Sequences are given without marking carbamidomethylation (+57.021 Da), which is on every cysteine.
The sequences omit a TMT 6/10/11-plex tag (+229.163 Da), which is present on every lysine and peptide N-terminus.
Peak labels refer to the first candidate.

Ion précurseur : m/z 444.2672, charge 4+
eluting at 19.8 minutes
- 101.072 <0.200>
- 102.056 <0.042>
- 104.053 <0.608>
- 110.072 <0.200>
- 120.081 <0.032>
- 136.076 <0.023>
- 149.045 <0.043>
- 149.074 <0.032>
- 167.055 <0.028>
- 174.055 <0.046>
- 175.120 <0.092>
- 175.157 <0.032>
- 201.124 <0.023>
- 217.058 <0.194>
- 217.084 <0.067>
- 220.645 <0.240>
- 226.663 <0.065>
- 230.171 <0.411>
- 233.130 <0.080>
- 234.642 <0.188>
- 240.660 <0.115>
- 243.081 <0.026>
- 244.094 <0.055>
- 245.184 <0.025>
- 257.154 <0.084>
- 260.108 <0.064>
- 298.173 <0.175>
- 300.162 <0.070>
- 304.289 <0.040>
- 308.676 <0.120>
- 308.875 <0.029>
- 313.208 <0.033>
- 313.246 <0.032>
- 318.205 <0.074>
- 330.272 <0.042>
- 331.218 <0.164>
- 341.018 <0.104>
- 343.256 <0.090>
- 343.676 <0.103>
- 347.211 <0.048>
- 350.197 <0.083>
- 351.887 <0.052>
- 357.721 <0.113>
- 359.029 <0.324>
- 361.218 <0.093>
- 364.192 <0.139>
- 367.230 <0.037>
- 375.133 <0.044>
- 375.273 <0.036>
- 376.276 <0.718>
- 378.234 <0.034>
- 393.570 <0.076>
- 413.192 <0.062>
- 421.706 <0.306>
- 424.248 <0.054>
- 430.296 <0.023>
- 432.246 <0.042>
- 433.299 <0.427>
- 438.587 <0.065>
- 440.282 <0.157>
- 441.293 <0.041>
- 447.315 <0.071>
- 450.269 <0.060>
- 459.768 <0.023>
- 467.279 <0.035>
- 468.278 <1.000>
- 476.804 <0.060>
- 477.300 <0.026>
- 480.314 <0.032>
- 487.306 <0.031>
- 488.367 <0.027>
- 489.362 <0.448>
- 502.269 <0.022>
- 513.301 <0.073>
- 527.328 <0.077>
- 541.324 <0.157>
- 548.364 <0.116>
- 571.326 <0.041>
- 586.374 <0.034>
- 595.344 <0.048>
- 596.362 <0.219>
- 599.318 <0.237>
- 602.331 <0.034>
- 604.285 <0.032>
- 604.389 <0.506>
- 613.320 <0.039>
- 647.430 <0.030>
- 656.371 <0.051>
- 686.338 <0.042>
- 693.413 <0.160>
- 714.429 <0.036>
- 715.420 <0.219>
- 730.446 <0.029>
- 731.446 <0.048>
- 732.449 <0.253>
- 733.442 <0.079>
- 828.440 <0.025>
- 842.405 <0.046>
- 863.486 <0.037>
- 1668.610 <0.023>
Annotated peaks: y1 (376.276), y2 (433.299), y3 (596.362), y4 (693.413), y4++ (347.211), b1 (343.256), b2 (480.314), b2++ (240.660), b3 (595.344), b3++ (298.173), b4++ (476.804), b4+++ (318.205), b5++ (541.324), b5+++ (361.218), b6+++ (393.570), int DKE (602.331), imm(E) (102.056), imm(H) (110.072), imm(Y) (136.076), intact tag (230.171)
Best hit: IHDKEPYGK
Estimated confidence: firm
Modified residues: only the fixed ones; Elemental formula: C73[13C]12H135N16[15N]3O21; Precursor error: +0.2 ppm; Explained intensity: 28%; Bonds covered: 8 of 8; Organism: Rattus norvegicus; Observed mass: 1773.040 Da; Stretches of unproven order: none
Probably co-isolated: THMQDLK (3+), giving b2 (468.278), y2 (489.362), b3 (599.318), y3 (604.389), y4 (732.449), b5 (842.405), y5 (863.486)

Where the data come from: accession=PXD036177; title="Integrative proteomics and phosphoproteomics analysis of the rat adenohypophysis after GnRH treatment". The sample material stems from Rattus norvegicus. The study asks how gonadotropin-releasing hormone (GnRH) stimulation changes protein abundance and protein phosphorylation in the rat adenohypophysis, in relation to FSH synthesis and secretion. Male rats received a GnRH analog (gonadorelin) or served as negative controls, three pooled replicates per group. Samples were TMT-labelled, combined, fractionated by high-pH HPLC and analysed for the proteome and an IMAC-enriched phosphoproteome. Digest: trypsin. MS/MS on Q Exactive HF, fragmentation by HCD.